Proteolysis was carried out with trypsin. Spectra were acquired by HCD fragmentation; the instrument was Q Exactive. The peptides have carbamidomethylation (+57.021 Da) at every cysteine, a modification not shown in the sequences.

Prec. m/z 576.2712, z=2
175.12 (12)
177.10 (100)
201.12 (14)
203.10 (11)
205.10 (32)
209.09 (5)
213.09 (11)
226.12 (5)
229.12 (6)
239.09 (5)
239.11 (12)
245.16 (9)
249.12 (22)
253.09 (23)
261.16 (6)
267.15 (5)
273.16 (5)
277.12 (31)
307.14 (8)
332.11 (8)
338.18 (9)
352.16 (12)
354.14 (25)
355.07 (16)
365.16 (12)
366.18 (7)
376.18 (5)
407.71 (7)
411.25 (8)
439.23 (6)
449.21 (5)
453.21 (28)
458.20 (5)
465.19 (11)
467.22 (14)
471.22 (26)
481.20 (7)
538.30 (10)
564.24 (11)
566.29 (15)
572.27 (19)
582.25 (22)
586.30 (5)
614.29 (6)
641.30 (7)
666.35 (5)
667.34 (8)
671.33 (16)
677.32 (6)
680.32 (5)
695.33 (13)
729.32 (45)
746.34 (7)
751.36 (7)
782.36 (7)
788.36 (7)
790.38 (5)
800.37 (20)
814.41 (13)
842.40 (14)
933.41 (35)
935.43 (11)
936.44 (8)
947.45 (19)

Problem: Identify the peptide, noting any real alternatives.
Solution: GFFEVTHDIS
ID confidence: 99%

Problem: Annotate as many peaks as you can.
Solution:
471.22,y(4)
572.27,y(5)
671.33,y(6)
800.37,y(7)
947.45,y(8)
205.10,b(2)
352.16,b(3)
481.20,b(4)
933.41,b(8)
201.12,y(2)-H2O
453.21,y(4)-H2O
782.36,y(7)-H2O
458.20,b(8)-H2O^2+
177.10,a(2)
338.18,int VTH
354.14,int THD
366.18,int HDI
376.18,int FEV
467.22,int EVTH

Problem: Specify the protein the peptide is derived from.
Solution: Catalase isozyme 1 (CAT-1, P49319, Nicotiana tabacum), residues 73 to 82; the same sequence is also encoded elsewhere (other genes: 2).

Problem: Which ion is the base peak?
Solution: Peak m/z 177.10 -> a(2): the first 2 residues (GF), charge 1+, minus CO.